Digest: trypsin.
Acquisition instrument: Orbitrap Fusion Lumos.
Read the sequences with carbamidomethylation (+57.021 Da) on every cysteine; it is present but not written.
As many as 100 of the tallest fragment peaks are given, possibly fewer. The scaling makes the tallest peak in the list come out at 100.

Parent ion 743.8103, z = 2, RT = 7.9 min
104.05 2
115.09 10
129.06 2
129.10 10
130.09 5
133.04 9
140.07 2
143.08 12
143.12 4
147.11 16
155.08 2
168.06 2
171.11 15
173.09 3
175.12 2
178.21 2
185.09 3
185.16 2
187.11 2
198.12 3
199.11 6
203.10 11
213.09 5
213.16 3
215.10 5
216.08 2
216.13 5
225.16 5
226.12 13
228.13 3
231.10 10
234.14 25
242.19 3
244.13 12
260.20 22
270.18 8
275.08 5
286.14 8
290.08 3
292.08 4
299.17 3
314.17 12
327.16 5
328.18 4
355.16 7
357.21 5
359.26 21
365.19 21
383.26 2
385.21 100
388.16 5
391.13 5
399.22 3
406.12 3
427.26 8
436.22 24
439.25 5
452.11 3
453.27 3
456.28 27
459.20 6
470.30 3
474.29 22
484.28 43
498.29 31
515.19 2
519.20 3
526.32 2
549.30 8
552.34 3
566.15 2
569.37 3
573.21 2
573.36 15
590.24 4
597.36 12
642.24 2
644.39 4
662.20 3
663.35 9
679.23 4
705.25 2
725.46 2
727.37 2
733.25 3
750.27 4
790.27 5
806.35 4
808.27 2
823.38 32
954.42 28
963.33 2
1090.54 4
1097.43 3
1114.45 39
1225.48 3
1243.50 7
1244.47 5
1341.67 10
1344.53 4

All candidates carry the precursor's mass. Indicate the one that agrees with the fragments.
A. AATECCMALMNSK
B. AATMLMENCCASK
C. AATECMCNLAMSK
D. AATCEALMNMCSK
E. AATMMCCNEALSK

Best fit: C

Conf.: 0.99
Marked peaks:
immonium M: 104.05
a2+: 115.09
y1-H2O+: 129.10
y1-NH3+: 130.09
immonium C(cam): 133.04
b2+: 143.08
y1+: 147.11
a3+: 216.13
b3-H2O+: 226.12
y2+: 234.14
b3+: 244.13
internal-NLA: 299.17
b4-H2O+: 355.16
y3+: 365.19
internal-CNL: 388.16
internal-TEC: 391.13
internal-MCN: 406.12
y4+: 436.22
internal-CMC: 452.11
internal-CNLA: 459.20
b5-H2O+: 515.19
internal-MCNL: 519.20
y5+: 549.30
internal-CMCN: 566.15
y6+: 663.35
y7-NH3+: 806.35
y7+: 823.38
y8+: 954.42
y9-NH3+: 1097.43
y9+: 1114.45
y10-H2O+: 1225.48
y10+: 1243.50
y11+: 1344.53